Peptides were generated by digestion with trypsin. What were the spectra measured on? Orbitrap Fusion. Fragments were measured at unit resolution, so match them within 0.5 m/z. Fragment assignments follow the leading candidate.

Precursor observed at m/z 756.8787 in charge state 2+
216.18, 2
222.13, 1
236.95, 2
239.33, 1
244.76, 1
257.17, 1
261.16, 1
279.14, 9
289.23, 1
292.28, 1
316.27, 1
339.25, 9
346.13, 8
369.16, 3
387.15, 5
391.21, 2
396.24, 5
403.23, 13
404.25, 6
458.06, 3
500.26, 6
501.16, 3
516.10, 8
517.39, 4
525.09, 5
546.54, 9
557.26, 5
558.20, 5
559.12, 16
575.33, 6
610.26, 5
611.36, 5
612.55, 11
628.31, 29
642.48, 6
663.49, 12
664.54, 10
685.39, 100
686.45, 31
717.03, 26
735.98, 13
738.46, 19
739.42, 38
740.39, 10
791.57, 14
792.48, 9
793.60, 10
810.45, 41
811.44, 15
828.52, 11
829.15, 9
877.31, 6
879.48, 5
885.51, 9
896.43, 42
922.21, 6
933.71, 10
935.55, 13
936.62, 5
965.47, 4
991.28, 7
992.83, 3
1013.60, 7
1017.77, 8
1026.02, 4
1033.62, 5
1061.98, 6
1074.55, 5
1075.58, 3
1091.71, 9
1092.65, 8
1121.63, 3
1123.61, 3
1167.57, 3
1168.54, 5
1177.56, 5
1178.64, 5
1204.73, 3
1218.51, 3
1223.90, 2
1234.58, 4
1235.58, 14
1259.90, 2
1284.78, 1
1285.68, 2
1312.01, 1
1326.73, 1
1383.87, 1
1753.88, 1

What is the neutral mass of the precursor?
1511.743 Da [(m/z − 1.00728) × 2].

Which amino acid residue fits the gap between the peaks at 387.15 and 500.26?
Observed 113.11, residue mass 113.08, matched to leucine or isoleucine (L/I).

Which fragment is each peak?
685.39 = y6+, 810.45 = b7-H2O+, 686.45 = y6+ isotope, 628.31 = b5+, 612.55 = y11++, 828.52 = b7+, 885.51 = y8+, 346.13 = y3+, 1013.60 = y9+, 500.26 = b4+, 610.26 = b5-H2O+, 387.15 = b3+, 369.16 = b3-H2O+, 1167.57 = b10+, 1223.90 = y11+, 289.23 = y2+

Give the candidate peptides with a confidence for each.
[Formyl]-NM[Oxidation]PLQSIPEIGNR
Match confidence: highly likely, 85%

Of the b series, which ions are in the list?
b3, b4, b5, b7 and b10.

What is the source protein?
SWI/SNF chromatin-remodeling complex subunit SWI1 (SWI1, P09547), residues 424 to 436.

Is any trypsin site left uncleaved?
It has none.